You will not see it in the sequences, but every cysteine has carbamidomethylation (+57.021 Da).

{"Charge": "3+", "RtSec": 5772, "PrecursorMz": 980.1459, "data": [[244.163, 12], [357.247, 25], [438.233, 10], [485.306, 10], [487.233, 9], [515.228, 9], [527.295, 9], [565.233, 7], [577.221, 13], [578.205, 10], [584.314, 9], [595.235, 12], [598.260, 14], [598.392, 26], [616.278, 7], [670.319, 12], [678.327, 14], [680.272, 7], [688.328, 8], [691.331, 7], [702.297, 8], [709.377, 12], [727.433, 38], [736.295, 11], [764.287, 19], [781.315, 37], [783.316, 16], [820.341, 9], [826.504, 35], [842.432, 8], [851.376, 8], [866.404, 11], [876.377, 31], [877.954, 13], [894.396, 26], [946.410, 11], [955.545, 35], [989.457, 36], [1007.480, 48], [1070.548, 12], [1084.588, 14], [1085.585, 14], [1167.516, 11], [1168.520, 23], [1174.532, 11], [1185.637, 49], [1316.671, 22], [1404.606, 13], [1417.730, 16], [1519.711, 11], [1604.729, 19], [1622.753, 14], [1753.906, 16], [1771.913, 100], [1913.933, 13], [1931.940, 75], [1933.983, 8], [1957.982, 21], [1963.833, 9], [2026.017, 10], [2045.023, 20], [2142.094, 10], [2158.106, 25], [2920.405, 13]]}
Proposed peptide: TDTYNWLLCPTGVTMTEEVELQLPK
How sure: 0.99
Mods: only the fixed ones | Formula: C130H204N30O43S2 | Matched intensity: 68% | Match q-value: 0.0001 | Observed mass: 2937.416 Da | Residues whose order the peaks leave open: T1-N5, P10-V13, P24-K25
Ion assignments:
1771.913 → y16
1931.940 → y17
1185.637 → y10
1007.480 → b8
727.433 → y6
781.315 → b6
955.545 → y8
826.504 → y7
598.392 → y5
894.396 → b7
2158.106 → y19
357.247 → y3
1316.671 → y11
2045.023 → y18
1604.729 → b14-H2O
764.287 → b6-NH3
1753.906 → y16-H2O
1417.730 → y12
1622.753 → b14
1085.585 → y9 iso1
1084.588 → y9
577.221 → b5-H2O
877.954 → y16-NH3²⁺
1913.933 → y17-H2O
244.163 → y2
1070.548 → y19-H2O²⁺
595.235 → b5
866.404 → a7
1167.516 → b9
485.306 → y4
578.205 → b5-NH3
527.295 → int. NWLL
584.314 → y10-H2O²⁺

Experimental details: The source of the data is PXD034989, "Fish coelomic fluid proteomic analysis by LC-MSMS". Protease: trypsin. Instrument of acquisition: timsTOF Pro.